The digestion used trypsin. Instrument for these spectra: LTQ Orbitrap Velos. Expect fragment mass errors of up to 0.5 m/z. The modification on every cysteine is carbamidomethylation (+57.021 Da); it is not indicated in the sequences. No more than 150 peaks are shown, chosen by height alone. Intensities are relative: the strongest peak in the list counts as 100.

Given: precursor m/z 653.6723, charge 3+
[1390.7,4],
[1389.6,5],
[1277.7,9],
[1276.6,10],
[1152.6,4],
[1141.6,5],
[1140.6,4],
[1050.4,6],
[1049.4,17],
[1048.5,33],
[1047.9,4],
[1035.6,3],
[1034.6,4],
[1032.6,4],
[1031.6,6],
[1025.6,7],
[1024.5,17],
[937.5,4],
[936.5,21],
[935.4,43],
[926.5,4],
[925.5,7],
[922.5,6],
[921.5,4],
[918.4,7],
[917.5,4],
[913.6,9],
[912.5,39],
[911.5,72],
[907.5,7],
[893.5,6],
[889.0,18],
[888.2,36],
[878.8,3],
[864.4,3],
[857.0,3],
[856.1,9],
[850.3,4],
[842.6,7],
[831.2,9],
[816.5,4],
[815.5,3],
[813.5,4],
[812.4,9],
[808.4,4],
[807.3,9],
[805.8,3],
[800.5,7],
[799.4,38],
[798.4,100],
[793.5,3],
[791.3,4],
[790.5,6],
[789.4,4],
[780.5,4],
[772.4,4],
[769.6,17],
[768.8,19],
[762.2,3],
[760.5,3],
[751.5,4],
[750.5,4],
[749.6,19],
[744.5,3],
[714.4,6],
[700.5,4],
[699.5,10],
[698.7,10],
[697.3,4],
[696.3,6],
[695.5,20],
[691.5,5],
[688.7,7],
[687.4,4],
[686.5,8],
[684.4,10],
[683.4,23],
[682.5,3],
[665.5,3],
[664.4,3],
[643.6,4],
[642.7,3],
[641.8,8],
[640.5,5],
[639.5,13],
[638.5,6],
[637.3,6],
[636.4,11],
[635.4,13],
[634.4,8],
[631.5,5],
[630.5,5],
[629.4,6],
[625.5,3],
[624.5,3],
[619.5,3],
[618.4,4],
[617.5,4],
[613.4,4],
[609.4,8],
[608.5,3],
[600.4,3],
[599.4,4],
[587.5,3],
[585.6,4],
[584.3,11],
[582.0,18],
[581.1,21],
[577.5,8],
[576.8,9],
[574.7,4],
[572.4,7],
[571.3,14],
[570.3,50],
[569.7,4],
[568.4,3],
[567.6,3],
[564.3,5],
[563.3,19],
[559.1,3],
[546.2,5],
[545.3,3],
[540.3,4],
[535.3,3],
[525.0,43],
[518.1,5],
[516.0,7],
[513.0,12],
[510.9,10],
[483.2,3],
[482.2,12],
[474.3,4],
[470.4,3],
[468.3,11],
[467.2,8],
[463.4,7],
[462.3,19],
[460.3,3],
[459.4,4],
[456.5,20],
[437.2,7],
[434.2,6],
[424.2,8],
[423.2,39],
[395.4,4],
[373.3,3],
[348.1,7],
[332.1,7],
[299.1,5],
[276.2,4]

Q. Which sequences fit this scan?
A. ALQYTTEQILDLFFEK (confidence 99%)

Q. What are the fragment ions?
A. 276.2: y2; 423.2: y3; 424.2: y3 iso1; 456.5: y7^2; 468.3: b8^2; 513.0: y8^2; 525.0: b9^2; 570.3: y4; 571.3: y4 iso1; 576.8: y9^2; 683.4: y5; 684.4: y5 iso1; 695.5: b12^2; 768.8: b13^2; 798.4: y6; 799.4: y6 iso1; 807.3: b7; 808.4: b7 iso1; 888.2: y14^2; 893.5: y7-H2O; 911.5: y7; 912.5: y7 iso1; 935.4: b8; 936.5: b8 iso1; 1024.5: y8; 1025.6: y8 iso1; 1048.5: b9; 1049.4: b9 iso1; 1152.6: y9; 1276.6: b11; 1277.7: b11 iso1; 1389.6: b12; 1390.7: b12 iso1

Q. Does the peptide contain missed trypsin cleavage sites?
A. No missed sites.